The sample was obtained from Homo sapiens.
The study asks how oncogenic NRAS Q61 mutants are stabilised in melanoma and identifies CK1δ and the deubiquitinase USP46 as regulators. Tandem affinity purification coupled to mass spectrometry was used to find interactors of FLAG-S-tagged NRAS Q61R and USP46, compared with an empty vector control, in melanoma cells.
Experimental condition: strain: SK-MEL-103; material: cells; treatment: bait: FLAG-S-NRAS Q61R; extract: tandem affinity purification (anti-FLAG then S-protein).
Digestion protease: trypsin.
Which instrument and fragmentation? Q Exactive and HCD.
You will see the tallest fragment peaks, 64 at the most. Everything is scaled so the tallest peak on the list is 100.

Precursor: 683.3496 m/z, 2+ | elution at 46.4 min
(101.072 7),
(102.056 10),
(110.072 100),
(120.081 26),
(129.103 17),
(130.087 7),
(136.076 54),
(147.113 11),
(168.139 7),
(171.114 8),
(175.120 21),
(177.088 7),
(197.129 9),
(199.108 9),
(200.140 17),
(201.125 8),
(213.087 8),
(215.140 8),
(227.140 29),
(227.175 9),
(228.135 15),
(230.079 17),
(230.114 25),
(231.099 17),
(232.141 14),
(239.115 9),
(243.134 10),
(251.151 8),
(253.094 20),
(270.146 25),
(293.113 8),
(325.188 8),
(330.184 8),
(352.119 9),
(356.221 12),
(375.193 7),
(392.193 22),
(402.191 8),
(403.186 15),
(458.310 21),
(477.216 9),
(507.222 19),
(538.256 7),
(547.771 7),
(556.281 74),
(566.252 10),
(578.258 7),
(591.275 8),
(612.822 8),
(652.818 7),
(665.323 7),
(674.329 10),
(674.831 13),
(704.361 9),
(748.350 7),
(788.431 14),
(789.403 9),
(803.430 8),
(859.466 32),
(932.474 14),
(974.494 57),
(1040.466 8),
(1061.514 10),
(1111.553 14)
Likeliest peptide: [Delta:H(2)C(2)]-DLHDANTDLIGR
P(correct): 85%
Not ruled out: none of these 15%
Matched intensity: 49%
Cleavages seen: 8 of 11
Source protein: Monocarboxylate transporter 1 (SLC16A1, P53985)
Species: Homo sapiens
Order taken from the database: N6-D8
Annotated peaks:
110.072  H immonium
171.114  int. IG
175.120  y(1)
227.140  a(2)
227.175  int. LI
232.141  y(2)
251.151  int. LH
253.094  int. HD
392.193  b(3)
458.310  y(4)
507.222  b(4)
547.771  y(10)-NH3(2+)
556.281  y(10)(2+)
578.258  b(5)
612.822  y(11)(2+)
674.831  parent-NH3(2+)
788.431  y(7)
859.466  y(8)
974.494  y(9)
1111.553  y(10)